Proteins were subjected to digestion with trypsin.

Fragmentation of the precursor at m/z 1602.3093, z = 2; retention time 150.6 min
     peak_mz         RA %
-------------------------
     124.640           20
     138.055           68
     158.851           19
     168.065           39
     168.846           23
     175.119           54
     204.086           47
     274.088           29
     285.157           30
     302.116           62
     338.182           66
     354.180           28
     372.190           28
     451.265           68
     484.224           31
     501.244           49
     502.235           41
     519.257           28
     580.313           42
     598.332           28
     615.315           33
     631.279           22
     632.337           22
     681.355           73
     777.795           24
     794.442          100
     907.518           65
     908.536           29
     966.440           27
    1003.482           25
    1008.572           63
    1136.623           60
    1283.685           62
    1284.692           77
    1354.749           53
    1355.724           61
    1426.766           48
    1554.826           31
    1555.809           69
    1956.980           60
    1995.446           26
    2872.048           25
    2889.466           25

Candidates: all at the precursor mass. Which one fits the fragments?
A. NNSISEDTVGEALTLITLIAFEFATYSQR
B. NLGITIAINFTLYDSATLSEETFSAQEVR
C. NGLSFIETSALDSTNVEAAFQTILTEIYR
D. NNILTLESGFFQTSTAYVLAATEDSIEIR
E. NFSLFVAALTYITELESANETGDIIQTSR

Select C (NGLSFIETSALDSTNVEAAFQTILTEIYR).

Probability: 0.99
What each peak is: 175.119 y1, 338.182 y2, 451.265 y3, 580.313 y4, 681.355 y5, 794.442 y6, 907.518 y7, 1008.572 y8, 1136.623 y9, 1283.685 y10, 1354.749 y11, 1554.826 y13, 285.157 b3, 372.190 b4, 519.257 b5, 632.337 b6, 354.180 b4-18, 501.244 b5-18, 502.235 b5-17, 615.315 b6-17, 1003.482 b10-17, 1284.692 y10 isotope